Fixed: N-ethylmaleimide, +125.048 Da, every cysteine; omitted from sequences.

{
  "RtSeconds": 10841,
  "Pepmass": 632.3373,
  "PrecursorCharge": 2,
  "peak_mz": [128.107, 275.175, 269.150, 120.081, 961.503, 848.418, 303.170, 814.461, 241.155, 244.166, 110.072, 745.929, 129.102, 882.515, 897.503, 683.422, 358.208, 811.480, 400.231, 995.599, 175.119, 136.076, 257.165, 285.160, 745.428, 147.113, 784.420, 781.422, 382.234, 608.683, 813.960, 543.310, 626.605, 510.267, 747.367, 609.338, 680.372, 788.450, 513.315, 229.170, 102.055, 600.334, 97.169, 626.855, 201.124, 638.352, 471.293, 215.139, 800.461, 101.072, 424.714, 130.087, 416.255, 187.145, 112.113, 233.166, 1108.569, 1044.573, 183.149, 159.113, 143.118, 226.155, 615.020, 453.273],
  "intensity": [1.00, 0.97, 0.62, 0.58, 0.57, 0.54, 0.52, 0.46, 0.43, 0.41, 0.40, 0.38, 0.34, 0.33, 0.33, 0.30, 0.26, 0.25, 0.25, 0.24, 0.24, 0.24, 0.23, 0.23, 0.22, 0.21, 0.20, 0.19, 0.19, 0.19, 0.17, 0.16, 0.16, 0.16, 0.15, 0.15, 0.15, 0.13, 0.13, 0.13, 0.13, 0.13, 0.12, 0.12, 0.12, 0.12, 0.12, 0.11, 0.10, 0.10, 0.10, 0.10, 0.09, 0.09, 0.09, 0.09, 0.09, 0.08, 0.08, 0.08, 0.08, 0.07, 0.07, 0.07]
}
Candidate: [Acetyl]-LFLTM[Oxidation]EINPK
Confidence: 80%
Measured neutral mass: 1262.660 Da
What each peak is: Imm-E (102.055), Imm-F (120.081), a1 (128.107), y1-H2O (129.102), y1-NH3 (130.087), y1 (147.113), LT-CO internal (187.145), LT internal (215.139), y2-H2O (226.155), y2 (244.166), a2 (275.175), b2-H2O (285.160), b2 (303.170), y3 (358.208), b3 (416.255), y7²⁺ (424.714), y4 (471.293), y5 (600.334), y6 (747.367), y7-CH4SO (784.420), y7 (848.418), y8-CH4SO (897.503), y8 (961.503), y9-CH4SO (1044.573), y9 (1108.569)

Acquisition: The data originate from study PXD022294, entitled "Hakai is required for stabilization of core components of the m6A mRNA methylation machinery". Species of origin: Drosophila melanogaster. The sample: strain: S2R+; material: cells; genotype: control knockdown (lacZ dsRNA). Digest: trypsin. Measured on Q Exactive Plus (HCD).